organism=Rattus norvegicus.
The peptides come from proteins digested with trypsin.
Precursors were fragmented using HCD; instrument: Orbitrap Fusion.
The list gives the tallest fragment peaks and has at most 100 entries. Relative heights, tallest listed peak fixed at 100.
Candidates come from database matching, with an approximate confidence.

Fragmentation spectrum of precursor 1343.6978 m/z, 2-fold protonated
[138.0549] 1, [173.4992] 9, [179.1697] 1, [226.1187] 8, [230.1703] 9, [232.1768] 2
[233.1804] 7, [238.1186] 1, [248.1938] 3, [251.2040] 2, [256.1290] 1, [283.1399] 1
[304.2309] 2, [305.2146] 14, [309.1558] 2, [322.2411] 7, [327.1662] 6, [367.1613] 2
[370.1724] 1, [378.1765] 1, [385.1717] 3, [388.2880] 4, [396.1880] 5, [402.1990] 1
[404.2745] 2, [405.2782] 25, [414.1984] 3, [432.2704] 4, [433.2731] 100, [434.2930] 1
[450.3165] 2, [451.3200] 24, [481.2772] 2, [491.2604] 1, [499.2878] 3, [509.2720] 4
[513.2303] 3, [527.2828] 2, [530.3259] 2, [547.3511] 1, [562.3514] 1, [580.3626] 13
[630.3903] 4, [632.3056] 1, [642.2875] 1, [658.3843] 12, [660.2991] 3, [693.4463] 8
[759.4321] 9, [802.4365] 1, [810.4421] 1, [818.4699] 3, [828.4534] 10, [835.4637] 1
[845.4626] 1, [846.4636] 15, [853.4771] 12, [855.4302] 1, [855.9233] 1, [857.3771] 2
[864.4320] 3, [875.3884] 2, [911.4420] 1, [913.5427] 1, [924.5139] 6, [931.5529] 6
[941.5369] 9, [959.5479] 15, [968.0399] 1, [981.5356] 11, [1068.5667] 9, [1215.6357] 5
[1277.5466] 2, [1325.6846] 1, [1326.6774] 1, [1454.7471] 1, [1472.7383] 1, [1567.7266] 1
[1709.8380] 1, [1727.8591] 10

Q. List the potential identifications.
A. [+304.2071]-QPQTSLPGTEQFSGAC[+57.0215]LEK[+304.2071] (confidence 0.99)

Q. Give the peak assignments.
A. 451.3200 -> y1, 580.3626 -> y2, 693.4463 -> y3, 853.4771 -> y4, 924.5139 -> y5, 981.5356 -> y6, 1068.5667 -> y7, 1215.6357 -> y8, 1472.7383 -> y10, 1727.8591 -> y13, 864.4320 -> y13^2, 433.2731 -> b1, 530.3259 -> b2, 658.3843 -> b3, 759.4321 -> b4, 846.4636 -> b5, 959.5479 -> b6, 434.2930 -> y1-NH3, 562.3514 -> y2-H2O, 835.4637 -> y4-H2O, 1709.8380 -> y13-H2O, 855.4302 -> y13-H2O^2, 855.9233 -> y13-NH3^2, 828.4534 -> b5-H2O, 941.5369 -> b6-H2O, 1326.6774 -> b10-NH3, 1454.7471 -> b11-NH3, 405.2782 -> a1, 630.3903 -> a3, 818.4699 -> a5, 931.5529 -> a6, 226.1187 -> internal-PQ, 238.1186 -> internal-PGT-H2O, 256.1290 -> internal-PGT, 309.1558 -> internal-PQT-H2O, 327.1662 -> internal-PQT, 385.1717 -> internal-PGTE, 414.1984 -> internal-PQTS, 513.2303 -> internal-PGTEQ, 527.2828 -> internal-PQTSL, 660.2991 -> internal-PGTEQF, 305.2146 -> tag ion

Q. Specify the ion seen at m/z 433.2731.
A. m/z 433.2731, ion b1, the first residue (Q), charge 1+.

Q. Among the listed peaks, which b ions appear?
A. b1, b2, b3, b4, b5 and b6.

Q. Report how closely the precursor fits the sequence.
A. Expected m/z 1343.7037; deviation -4.4 ppm.